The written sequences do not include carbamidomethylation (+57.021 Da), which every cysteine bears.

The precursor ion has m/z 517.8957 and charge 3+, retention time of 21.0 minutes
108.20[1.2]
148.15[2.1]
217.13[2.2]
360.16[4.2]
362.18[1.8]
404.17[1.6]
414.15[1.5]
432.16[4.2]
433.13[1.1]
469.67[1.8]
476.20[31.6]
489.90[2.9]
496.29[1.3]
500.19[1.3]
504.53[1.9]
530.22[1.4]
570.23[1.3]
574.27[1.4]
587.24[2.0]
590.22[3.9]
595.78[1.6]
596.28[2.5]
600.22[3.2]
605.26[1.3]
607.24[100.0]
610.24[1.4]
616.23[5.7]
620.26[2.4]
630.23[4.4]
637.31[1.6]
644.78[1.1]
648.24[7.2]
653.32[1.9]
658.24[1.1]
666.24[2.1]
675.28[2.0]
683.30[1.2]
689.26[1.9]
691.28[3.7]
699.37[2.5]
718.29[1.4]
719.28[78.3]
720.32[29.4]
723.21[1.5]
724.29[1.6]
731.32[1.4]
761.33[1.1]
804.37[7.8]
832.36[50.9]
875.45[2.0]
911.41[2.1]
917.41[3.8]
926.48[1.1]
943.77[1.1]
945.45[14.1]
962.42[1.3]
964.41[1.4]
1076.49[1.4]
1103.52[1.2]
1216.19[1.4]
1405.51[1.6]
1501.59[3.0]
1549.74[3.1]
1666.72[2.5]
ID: MYHSEAILMDDAR
Confidence in the match: probable
Mods: none
Molecular formula: C65H102N18O22S2
Theoretical neutral mass: 1550.6857 Da
Precursor error: -13.2 ppm
Intensity explained: 72%
Bond coverage: 5 of 12
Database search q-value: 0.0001
Protein's organism: Periconia digitata
Measured neutral mass: 1550.665 Da
Residues whose order the peaks leave open: M1-E5, D10-R13
Peak annotations:
108.20[1.2] [n/a]
148.15[2.1] [n/a]
217.13[2.2] [n/a]
360.16[4.2] [int. LMD]
362.18[1.8] [n/a]
404.17[1.6] [a3]
414.15[1.5] [b3-H2O]
432.16[4.2] [n/a]
433.13[1.1] [n/a]
469.67[1.8] [n/a]
476.20[31.6] [y4]
489.90[2.9] [n/a]
496.29[1.3] [n/a]
500.19[1.3] [n/a]
504.53[1.9] [n/a]
530.22[1.4] [n/a]
570.23[1.3] [n/a]
574.27[1.4] [n/a]
587.24[2.0] [n/a]
590.22[3.9] [y5-NH3]
595.78[1.6] [n/a]
596.28[2.5] [n/a]
600.22[3.2] [n/a]
605.26[1.3] [n/a]
607.24[100.0] [y5]
610.24[1.4] [n/a]
616.23[5.7] [n/a]
620.26[2.4] [n/a]
630.23[4.4] [b5-H2O]
637.31[1.6] [n/a]
644.78[1.1] [b11-H2O++]
648.24[7.2] [b5]
653.32[1.9] [n/a]
658.24[1.1] [n/a]
666.24[2.1] [n/a]
675.28[2.0] [n/a]
683.30[1.2] [n/a]
689.26[1.9] [n/a]
691.28[3.7] [a6]
699.37[2.5] [n/a]
718.29[1.4] [n/a]
719.28[78.3] [b6]
720.32[29.4] [n/a]
723.21[1.5] [n/a]
724.29[1.6] [n/a]
731.32[1.4] [n/a]
761.33[1.1] [n/a]
804.37[7.8] [a7]
832.36[50.9] [b7]
875.45[2.0] [n/a]
911.41[2.1] [n/a]
917.41[3.8] [n/a]
926.48[1.1] [n/a]
943.77[1.1] [n/a]
945.45[14.1] [b8]
962.42[1.3] [n/a]
964.41[1.4] [n/a]
1076.49[1.4] [b9]
1103.52[1.2] [y10-NH3]
1216.19[1.4] [n/a]
1405.51[1.6] [n/a]
1501.59[3.0] [n/a]
1549.74[3.1] [n/a]
1666.72[2.5] [n/a]

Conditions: organism=Periconia digitata. The sample: strain: Y3 (CNCM I-4278); material: mycelium. For digestion, trypsin was used. For these measurements the instrument was timsTOF Pro.